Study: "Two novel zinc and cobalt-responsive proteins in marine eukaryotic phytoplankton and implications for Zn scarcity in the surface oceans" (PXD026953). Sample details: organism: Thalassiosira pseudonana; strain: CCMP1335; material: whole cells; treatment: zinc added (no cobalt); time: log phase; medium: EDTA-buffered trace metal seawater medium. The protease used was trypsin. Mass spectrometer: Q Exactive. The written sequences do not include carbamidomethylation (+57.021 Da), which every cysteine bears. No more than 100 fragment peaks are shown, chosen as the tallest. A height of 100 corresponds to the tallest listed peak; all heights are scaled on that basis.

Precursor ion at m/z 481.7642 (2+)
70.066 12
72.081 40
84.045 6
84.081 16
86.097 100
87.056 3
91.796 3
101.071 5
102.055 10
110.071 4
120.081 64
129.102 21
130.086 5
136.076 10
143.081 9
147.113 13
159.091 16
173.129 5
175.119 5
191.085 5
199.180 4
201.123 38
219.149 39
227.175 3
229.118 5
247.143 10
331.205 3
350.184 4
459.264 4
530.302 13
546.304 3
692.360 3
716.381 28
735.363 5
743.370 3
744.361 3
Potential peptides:
- FVWAQGVR, very strong
Modifications: none
Molecular formula: C46H67N13O10
Calculated monoisotopic mass: 961.5134 Da
Precursor mass error: +0.5 ppm
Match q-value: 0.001
Observed mass: 961.514 Da
Order taken from the database: F1-V2, G6-V7
Peak assignments: 72.08 -> Imm-V, 84.05 -> Imm-Q-NH3, 101.07 -> Imm-Q, 120.08 -> Imm-F, 159.09 -> Imm-W, 175.12 -> y(1), 219.15 -> a(2), 247.14 -> b(2), 331.21 -> y(3), 350.18 -> y(6)-NH3^2, 459.26 -> y(4), 530.30 -> y(5), 716.38 -> y(6)